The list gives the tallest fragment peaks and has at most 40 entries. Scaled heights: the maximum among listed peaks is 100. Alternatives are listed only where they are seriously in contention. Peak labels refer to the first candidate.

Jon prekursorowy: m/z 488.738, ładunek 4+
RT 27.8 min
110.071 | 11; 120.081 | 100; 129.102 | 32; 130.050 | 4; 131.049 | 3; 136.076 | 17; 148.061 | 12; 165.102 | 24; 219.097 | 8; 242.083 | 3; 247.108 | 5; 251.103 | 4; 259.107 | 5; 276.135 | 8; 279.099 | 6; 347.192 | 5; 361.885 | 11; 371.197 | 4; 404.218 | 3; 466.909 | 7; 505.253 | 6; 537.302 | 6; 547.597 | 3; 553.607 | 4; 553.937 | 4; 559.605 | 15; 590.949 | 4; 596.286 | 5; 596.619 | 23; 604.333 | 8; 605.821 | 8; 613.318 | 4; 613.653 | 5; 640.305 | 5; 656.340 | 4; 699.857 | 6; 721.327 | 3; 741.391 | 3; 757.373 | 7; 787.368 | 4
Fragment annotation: 148.061 is y(1) | 219.097 is y(2) | 347.192 is y(3) | 604.333 is y(6) | 741.391 is y(7) | 371.197 is y(7)(2+) | 605.821 is y(11)(2+) | 404.218 is y(11)(3+) | 656.340 is y(12)(2+) | 699.857 is y(13)(2+) | 466.909 is y(13)(3+) | 757.373 is y(14)(2+) | 505.253 is y(14)(3+) | 559.605 is y(15)(3+) | 276.135 is b(2) | 130.050 is y(1)-18 | 259.107 is b(2)-17 | 251.103 is int. YD-28 | 279.099 is int. YD | 110.071 is H immonium | 120.081 is F immonium | 136.076 is Y immonium
Peptide: FQYDSTHGKFHGTVKAE
P(correct): 99%
Modified residues: none; Formula: C88H126N24O27; Calculated monoisotopic mass: 1950.9224 Da; Explained intensity: 63%; Bonds covered: 10 of 16; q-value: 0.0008; Source protein: Glyceraldehyde-3-phosphate dehydrogenase (GAPDH, P04406); Protein's organism: Homo sapiens

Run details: The study's record names Escherichia coli and Homo sapiens. The study asks whether proteasome-derived peptides act as antimicrobial defense peptides and how proteasome composition changes during bacterial infection. A549 lung epithelial cells were infected with Salmonella enterica for 1 or 4 hours in triplicate and analysed by whole-cell shotgun proteomics, peptidomics of proteasome-derived peptides (MAPP) and proteasome pull-down proteomics. Experimental condition: strain: A549; material: cells. The experiment did not involve protease digestion of the sample. Spectra were acquired by HCD fragmentation; the instrument was Orbitrap Exploris 480.